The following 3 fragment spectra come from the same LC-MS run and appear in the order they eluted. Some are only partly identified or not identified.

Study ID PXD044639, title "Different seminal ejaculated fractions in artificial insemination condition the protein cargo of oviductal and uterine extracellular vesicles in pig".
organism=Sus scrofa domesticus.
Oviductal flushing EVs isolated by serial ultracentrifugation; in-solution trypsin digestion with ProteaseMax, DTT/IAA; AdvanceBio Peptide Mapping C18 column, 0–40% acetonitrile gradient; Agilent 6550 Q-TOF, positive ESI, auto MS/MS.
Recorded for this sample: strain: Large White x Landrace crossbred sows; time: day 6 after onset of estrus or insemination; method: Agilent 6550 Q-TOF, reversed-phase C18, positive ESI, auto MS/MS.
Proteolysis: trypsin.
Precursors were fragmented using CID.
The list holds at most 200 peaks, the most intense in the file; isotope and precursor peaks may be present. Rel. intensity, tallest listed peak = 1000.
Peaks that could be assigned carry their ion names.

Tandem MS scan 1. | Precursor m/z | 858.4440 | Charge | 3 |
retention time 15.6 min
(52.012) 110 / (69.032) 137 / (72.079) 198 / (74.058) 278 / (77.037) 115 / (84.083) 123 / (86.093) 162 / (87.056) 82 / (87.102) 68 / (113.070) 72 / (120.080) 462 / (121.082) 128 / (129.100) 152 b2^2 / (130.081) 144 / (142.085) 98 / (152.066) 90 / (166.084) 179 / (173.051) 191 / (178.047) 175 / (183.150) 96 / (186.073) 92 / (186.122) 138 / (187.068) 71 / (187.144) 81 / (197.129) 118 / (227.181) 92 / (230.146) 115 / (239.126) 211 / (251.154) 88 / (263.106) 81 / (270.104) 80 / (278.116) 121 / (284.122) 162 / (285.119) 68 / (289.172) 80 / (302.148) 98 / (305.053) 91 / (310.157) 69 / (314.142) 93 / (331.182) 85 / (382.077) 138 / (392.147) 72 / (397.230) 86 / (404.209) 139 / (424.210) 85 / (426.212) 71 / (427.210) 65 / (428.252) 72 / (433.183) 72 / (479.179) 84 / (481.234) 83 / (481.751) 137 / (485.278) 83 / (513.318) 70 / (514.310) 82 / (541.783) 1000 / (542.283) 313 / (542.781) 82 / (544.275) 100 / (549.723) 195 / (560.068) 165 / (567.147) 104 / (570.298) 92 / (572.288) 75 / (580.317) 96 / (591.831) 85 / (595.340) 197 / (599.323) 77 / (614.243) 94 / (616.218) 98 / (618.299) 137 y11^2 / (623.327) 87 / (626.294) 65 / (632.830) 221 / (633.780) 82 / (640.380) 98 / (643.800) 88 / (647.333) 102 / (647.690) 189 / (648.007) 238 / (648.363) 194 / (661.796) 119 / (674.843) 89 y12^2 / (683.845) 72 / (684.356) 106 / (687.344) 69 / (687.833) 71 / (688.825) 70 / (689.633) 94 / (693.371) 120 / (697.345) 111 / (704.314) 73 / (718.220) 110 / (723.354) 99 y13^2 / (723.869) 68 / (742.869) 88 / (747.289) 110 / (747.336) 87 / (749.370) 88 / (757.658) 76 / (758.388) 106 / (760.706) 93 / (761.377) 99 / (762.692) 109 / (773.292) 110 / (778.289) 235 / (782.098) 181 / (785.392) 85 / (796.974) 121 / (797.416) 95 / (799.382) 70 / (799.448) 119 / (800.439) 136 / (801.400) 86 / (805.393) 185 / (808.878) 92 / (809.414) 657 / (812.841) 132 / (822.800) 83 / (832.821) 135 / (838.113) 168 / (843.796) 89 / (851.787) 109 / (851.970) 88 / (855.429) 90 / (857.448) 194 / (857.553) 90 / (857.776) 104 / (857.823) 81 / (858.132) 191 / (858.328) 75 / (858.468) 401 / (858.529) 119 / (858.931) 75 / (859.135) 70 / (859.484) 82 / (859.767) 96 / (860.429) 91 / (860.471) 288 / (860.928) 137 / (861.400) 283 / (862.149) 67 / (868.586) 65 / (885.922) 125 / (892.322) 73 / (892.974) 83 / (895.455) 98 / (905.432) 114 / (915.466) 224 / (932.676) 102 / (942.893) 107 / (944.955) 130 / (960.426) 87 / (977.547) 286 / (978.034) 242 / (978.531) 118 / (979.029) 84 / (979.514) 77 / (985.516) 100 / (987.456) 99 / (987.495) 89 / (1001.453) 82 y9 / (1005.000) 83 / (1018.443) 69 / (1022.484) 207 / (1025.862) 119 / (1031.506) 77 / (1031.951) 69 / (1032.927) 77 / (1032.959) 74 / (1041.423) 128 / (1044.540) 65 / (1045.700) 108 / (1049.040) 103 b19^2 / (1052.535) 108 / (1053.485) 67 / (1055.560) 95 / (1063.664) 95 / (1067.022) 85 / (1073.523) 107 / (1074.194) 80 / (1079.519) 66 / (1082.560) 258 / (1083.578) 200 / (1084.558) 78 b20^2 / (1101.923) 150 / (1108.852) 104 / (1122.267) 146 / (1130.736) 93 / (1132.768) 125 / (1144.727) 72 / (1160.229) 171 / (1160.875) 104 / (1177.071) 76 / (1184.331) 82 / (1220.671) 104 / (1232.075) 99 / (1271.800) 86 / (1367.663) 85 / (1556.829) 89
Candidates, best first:
  KKPRSDEEASPLHPASTQHAC(cam)AR | very low, 25%
  other | medium, 75%

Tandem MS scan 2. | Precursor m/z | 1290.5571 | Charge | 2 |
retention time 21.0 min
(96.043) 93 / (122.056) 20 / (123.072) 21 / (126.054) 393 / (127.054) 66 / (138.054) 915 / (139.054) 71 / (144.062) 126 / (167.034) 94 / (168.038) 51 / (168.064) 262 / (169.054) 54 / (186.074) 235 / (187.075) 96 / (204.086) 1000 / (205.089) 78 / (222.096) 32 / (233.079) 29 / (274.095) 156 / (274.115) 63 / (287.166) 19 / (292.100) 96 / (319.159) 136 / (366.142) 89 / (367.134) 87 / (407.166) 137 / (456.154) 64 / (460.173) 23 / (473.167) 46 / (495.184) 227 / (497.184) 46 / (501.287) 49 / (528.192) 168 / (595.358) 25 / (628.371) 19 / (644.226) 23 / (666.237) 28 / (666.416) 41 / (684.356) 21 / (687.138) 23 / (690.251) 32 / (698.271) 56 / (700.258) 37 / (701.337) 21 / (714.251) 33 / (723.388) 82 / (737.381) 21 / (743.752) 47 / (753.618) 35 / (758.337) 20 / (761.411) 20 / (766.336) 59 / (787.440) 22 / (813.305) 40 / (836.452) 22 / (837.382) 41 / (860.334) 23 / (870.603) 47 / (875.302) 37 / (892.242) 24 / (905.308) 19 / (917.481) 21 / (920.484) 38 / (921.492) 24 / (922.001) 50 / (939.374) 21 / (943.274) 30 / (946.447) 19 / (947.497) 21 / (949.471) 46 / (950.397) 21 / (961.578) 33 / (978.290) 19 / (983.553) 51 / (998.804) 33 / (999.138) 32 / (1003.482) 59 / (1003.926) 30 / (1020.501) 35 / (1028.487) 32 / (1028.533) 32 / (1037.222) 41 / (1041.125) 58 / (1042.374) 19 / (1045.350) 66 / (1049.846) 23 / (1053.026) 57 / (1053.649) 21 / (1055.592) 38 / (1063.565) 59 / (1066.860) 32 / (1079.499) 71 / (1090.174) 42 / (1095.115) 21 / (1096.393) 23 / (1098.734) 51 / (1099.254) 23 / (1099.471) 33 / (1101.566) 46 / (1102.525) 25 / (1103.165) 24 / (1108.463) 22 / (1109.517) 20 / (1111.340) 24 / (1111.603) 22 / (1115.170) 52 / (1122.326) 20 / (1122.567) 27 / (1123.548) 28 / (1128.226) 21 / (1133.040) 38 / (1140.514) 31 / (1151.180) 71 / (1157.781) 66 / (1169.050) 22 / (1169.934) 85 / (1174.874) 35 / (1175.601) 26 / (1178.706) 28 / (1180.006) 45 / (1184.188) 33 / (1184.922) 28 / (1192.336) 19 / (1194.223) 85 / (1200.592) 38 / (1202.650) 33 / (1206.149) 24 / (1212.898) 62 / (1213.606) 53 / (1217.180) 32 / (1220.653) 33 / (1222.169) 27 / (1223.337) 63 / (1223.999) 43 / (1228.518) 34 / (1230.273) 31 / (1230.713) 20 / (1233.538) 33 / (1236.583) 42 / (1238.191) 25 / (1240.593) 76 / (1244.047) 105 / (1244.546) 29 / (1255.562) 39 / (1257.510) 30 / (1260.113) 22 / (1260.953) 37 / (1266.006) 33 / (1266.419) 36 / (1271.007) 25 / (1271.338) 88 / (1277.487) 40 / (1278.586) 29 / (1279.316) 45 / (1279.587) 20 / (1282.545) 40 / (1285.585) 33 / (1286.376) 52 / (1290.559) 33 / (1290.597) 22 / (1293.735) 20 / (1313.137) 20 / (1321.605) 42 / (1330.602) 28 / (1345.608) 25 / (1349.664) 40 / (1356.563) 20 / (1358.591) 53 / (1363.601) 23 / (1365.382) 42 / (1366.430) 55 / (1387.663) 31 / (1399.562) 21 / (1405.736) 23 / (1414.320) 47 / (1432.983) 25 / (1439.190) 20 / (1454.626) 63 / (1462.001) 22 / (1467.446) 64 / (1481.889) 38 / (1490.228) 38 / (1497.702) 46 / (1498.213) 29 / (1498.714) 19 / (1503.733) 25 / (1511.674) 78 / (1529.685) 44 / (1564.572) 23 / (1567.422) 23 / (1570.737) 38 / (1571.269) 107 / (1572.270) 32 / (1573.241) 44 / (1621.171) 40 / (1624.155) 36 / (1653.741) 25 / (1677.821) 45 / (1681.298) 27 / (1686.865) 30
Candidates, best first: no reliable match

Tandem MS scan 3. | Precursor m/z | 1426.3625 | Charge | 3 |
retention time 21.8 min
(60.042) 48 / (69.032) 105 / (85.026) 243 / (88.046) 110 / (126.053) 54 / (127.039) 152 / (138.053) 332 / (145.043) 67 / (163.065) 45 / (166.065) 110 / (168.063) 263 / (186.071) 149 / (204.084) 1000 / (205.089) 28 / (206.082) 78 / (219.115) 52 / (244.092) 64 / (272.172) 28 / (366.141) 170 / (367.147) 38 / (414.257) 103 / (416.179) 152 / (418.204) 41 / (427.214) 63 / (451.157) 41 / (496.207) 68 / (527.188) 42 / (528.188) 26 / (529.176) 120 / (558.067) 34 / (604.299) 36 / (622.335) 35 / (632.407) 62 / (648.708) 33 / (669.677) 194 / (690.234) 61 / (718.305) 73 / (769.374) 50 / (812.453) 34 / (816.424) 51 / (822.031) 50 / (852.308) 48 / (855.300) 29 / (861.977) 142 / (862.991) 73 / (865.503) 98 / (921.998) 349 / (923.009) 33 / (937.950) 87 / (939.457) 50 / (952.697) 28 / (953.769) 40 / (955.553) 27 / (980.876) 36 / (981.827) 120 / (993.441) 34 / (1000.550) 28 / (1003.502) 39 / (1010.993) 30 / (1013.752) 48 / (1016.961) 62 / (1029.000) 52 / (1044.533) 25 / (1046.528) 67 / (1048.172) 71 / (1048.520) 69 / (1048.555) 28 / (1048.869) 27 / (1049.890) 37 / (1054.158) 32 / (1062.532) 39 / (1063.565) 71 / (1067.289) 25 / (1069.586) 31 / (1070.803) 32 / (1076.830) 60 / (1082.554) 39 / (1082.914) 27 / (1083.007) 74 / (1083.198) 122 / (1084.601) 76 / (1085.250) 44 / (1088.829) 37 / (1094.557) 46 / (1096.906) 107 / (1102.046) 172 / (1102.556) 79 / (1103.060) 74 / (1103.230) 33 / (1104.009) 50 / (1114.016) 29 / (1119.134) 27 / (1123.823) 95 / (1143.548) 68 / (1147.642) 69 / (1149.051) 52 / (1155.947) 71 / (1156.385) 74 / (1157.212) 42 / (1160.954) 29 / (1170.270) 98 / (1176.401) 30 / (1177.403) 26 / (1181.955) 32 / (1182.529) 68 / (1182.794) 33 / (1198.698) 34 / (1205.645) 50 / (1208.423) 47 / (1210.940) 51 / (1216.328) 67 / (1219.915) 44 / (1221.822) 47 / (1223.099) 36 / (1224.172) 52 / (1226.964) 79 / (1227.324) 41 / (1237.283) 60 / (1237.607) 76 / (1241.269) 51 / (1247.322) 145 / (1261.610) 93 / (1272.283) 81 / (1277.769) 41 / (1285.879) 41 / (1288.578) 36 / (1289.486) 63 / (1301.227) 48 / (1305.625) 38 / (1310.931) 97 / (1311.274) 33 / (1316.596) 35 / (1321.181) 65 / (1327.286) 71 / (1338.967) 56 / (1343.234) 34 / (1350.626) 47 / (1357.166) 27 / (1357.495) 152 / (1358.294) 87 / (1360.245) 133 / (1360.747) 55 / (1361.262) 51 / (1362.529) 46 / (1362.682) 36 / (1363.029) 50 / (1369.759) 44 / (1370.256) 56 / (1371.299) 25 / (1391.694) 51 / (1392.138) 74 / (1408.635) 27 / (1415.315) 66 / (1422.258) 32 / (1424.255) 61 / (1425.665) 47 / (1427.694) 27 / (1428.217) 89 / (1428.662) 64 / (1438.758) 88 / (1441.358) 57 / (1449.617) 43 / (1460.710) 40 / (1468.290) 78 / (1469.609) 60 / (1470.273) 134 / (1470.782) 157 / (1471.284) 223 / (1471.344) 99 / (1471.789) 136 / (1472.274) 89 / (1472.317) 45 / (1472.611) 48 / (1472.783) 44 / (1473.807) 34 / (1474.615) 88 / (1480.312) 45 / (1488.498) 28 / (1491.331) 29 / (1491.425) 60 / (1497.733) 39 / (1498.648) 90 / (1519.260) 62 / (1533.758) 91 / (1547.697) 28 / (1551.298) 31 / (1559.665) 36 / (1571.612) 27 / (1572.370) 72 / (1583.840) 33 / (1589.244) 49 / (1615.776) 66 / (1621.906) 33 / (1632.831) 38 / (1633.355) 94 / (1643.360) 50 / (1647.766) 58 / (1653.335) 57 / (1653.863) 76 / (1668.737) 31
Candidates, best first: unassigned